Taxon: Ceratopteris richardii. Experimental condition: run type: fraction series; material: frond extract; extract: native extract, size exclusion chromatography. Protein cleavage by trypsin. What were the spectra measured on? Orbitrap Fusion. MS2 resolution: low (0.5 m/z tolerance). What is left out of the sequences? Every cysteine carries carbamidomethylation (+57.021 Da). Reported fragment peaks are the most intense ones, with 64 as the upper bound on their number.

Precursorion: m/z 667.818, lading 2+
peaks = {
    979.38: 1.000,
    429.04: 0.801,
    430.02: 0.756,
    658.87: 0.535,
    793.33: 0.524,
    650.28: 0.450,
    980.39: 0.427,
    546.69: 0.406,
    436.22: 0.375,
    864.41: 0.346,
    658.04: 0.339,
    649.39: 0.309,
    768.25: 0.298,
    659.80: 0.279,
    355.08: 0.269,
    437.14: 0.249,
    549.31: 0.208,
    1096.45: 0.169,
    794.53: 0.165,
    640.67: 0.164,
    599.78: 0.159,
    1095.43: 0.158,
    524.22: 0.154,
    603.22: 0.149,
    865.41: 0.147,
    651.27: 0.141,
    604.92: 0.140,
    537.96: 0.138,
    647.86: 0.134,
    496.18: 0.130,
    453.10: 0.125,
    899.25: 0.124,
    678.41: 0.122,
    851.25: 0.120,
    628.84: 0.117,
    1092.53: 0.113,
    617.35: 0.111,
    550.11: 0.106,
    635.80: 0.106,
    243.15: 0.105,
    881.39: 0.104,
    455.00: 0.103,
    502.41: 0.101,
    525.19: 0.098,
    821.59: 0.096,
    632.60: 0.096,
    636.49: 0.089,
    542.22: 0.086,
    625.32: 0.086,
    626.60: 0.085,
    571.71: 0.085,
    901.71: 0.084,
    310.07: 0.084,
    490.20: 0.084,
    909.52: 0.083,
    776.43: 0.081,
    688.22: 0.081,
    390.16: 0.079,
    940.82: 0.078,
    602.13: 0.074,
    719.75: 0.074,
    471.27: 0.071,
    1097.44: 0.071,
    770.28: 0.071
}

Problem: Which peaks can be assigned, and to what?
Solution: 436.22 -> y3 +M[Oxidation]NR, 549.31 -> y4 +I, 678.41 -> y5 +E, 793.33 -> y6 +D, 864.41 -> y7 +A, 979.38 -> y8 +D, 490.20 -> y8 2+, 1092.53 -> y9 +I, 546.69 -> y9 2+, 243.15 -> b2 +EL, 471.27 -> b4 +ID, 542.22 -> b5 +A, 524.22 -> b5-H2O, 881.39 -> b8-H2O, 658.87 -> prec-H2O 2+, 865.41 -> y7 M+1, 980.39 -> y8 M+1

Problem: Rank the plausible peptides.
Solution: ELIDADEIM[Oxidation]NR
Est. probability: 99%
Competing matches: none close

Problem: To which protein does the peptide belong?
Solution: Uncharacterized protein (KP509_34G055000, A0A8T2QK62), residues 6630 to 6640.

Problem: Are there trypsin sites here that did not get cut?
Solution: Zero.

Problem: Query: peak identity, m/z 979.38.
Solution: The ion observed at m/z 979.38 is y8. It represents the last 8 residues (DADEIMNR), charge 1+.

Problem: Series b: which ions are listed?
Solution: b2, b4 and b5.